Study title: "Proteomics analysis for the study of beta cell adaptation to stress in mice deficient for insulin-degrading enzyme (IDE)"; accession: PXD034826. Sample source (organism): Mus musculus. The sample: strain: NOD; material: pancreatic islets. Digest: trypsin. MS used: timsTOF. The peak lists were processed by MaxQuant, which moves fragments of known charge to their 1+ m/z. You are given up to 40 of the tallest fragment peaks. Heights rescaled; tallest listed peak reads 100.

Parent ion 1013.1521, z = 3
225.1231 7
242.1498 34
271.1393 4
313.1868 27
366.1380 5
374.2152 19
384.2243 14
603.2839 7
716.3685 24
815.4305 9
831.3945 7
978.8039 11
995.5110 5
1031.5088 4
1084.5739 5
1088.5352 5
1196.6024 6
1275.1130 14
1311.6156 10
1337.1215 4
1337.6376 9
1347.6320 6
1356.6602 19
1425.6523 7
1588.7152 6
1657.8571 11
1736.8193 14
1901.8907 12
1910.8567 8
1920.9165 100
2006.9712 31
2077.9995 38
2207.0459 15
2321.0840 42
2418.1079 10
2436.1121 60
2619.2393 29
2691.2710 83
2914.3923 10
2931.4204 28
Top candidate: LQAALDNEAGGRPAM(+57.02)EPGNGSLDLGGDAAGR
Probability correct: 0.30
Alternatives: LQAALDNEAGGRPAME(+57.02)PGNGSLDLGGDAAGR (confidence 0.05)
Measured neutral mass: 3036.434 Da
Fragment ions (top candidate): y4 374.2152, y7 +GGD 603.2839, y8 +L 716.3685, y9 +D 831.3945, y11 +SL 1031.5088, y12 +G 1088.5352, y15 +PGN 1356.6602, b2 +LQ 242.1498, b3 +A 313.1868, b4 +A 384.2243, b12 1196.6024, b22 2207.0459, b26^2 1275.1130, b2-NH3 225.1231, internal-QAA 271.1393